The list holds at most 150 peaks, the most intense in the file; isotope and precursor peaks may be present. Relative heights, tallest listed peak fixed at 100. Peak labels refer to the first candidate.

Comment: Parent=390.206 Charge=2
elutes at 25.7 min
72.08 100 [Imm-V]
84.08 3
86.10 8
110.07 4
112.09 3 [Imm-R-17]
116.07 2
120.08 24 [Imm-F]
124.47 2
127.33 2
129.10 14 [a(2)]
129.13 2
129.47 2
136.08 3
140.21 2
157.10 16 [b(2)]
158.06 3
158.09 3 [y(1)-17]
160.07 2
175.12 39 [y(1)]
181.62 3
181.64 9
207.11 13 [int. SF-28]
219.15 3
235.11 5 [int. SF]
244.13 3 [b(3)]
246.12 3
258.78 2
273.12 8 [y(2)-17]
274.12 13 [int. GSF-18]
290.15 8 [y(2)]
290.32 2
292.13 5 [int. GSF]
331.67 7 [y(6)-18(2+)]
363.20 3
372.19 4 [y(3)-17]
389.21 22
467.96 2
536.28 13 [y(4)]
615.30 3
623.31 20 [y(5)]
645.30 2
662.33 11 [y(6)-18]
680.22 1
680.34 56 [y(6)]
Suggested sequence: VGSFVDR (95%)
Mods: none; Molecular formula: C34H54N10O11; Theoretical neutral mass: 778.3974 Da; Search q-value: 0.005; Stretches of unproven order: F4-V5

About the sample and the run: The sample was taken from Arabidopsis thaliana. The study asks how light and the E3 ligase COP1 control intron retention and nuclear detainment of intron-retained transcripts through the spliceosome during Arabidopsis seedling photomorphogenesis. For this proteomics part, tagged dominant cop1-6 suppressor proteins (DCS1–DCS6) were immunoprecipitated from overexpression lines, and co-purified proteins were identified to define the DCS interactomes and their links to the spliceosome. Sample conditions: genotype: DCS2 overexpression (YFP tag); treatment: immunoprecipitation bait DCS2 (YFP tag). The proteins underwent trypsin digestion. The mass spectrometer used was Orbitrap Fusion, with HCD as the fragmentation method.